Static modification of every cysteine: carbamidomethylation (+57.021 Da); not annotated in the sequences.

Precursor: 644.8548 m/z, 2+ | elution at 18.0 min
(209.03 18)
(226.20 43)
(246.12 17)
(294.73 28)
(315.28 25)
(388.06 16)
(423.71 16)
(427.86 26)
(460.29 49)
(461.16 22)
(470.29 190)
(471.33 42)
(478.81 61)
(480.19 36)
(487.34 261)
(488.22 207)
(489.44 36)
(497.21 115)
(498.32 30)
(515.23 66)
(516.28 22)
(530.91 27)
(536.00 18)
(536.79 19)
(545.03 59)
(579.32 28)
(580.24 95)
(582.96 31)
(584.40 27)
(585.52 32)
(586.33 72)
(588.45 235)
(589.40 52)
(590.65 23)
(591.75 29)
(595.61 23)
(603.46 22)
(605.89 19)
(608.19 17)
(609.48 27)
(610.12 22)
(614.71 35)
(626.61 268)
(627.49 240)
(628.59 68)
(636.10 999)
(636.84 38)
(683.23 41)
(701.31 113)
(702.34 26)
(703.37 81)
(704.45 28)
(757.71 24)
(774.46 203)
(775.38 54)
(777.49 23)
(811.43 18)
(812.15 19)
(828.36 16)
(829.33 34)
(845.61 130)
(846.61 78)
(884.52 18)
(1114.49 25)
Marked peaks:
636.10	prec-H2O++
487.34	y9++ or a5
588.45	y5
774.46	y7
845.61	y8
497.21	b5-H2O
701.31	b7
580.24	y11++
703.37	y6
846.61	y8 isotope
586.33	b6
515.23	b5
775.38	y7 isotope
589.40	y5 isotope
460.29	y4
683.23	b7-H2O
829.33	b8
704.45	y6 isotope
702.34	b7 isotope
1114.49	b11
516.28	b5 isotope
811.43	b8-H2O
246.12	y2
Assignment: EADKAADKTLAR (confident)
Mods: none; Molecular formula: C53H93N17O20; Monoisotopic mass: 1287.6783 Da; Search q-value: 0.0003; Order not fixed by the main ion series: A2-K4, T9-L10

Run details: Conditions of this sample: organism: Azotobacter chroococcum; strain: NCIMB 8003; material: cells. The proteins were cleaved with trypsin. The instrument was Orbitrap Fusion, and the fragmentation method was CID. MS2 resolution: low (0.5 m/z tolerance).